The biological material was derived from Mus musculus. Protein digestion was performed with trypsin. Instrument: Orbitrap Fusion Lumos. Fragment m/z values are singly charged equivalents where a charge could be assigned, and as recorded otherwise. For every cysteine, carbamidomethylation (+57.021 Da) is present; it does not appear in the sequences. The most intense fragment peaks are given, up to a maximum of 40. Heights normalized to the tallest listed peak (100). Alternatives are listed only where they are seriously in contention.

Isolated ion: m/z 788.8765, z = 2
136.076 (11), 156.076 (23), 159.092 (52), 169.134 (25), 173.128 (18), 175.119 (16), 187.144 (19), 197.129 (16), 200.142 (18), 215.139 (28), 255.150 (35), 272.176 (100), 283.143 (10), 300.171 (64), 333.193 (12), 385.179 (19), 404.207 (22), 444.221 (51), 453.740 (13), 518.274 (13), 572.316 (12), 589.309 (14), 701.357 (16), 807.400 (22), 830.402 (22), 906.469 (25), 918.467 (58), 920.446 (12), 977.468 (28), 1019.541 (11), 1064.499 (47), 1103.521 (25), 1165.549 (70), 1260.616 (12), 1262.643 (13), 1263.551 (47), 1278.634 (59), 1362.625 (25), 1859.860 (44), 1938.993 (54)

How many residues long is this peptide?
13 residues long.

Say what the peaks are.
175.119  y_1
444.221  y_4
572.316  y_5
701.357  y_6
830.402  y_7
1103.521  y_9
1263.551  y_10
1362.625  y_11
215.139  b_2
197.129  b_2-H2O
187.144  a_2

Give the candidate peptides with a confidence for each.
TIVCCLEEKPGDR 99%

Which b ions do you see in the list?
b2.

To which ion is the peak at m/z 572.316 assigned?
Peak at m/z 572.316, assigned y_5: the last 5 residues (KPGDR), charge 1+.

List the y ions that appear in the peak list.
y1, y4, y5, y6, y7, y9, y10 and y11.

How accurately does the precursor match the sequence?
Error 0.0 ppm vs. calculated m/z 788.8765.